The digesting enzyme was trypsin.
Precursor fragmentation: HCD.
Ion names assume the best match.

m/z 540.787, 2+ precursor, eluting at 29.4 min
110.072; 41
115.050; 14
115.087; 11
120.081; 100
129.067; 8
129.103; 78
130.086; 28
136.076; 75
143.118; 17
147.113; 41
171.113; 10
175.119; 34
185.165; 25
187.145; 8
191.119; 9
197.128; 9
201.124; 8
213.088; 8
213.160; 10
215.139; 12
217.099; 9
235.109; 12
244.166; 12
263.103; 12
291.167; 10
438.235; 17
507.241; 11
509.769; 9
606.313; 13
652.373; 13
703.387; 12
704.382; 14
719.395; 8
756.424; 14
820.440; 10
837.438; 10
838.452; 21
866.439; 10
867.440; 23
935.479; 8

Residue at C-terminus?
Lysine, K.

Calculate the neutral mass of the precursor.
1079.559 Da, the result of (m/z minus 1.00728) times 2.

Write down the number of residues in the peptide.
A total of 11 residues.

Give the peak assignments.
{"y1+ +K": 147.113, "y3+ +GS": 291.167, "y4+ +F": 438.235, "y6+ +TI": 652.373, "b2+ +GG": 115.050, "y1-H2O+": 129.103, "y1-NH3+": 130.086, "Imm-F": 120.081}

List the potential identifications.
GGQSVTIFGSK (prob. 0.99)